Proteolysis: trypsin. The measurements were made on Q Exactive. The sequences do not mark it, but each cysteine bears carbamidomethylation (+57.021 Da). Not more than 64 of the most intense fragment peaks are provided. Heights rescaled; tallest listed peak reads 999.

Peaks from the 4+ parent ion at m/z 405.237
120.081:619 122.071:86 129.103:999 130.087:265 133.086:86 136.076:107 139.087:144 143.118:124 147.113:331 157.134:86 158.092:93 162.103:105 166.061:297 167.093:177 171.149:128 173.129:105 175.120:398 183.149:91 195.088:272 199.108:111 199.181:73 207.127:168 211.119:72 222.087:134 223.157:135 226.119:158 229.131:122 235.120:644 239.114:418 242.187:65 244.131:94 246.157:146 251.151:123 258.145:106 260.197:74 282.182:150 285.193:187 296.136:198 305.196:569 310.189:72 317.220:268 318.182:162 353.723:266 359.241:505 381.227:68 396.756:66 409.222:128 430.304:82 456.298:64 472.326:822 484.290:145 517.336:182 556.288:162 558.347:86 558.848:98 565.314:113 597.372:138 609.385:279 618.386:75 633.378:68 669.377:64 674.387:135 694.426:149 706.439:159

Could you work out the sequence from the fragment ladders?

The precursor appears at m/z 405.237 with charge 4+; its neutral mass is 1616.919 Da.

y ladder, starting at 19.018 for water plus a proton, read from the C-terminus:
y1 175.120: +156.102 = R
y2 246.157: +71.037 = A
y3 359.241: +113.084 = L/I
y4 472.326: +113.085 = L/I
y5 609.385: +137.059 = H
y6 706.439: +97.054 = P
Whole peptide (MH+) minus the last y ion: 911.49 = a gap of unknown composition

Reading the b ions from the N-terminus, with a proton (1.007) as the start:
b2 239.114: +238.107 = a gap that fits H + T (order open)
b3 296.136: +57.022 = G
b4 409.222: +113.086 = L/I
b5 556.288: +147.066 = F
b6 669.377: +113.089 = L/I

Between the cleavages of b 669.377 and y 706.439, by the precursor mass: 243.12 = a gap that fits D + K, or G + W, or R + S (order open)

Together the steps give <238.107>GLFL<243.12>PHLLAR, with each open stretch written as its mass. Leu and Ile weigh the same, so both are written L.

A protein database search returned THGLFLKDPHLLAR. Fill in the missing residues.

TH weighs 238.107, for the gap of 238.107.
KD weighs 243.122, for the gap of 243.12.
The whole peptide comes to 1616.915 Da, against 1616.919 measured.

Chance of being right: 0.99
Ions assigned: 175.120 y_1; 246.157 y_2; 359.241 y_3; 472.326 y_4; 609.385 y_5; 305.196 y_5++; 706.439 y_6; 353.723 y_6++; 239.114 b_2; 296.136 b_3; 409.222 b_4; 556.288 b_5; 669.377 b_6; 158.092 y_1-NH3; 229.131 y_2-NH3; 211.119 a_2; 381.227 a_4; 318.182 int. GLF; 120.081 immonium F
Likely interfering peptide: VVRELTSLGLK [z=3] - 147.113 y_1; 260.197 y_2; 317.220 y_3; 430.304 y_4; 484.290 b_4; 517.336 y_5; 597.372 b_5; 618.386 y_6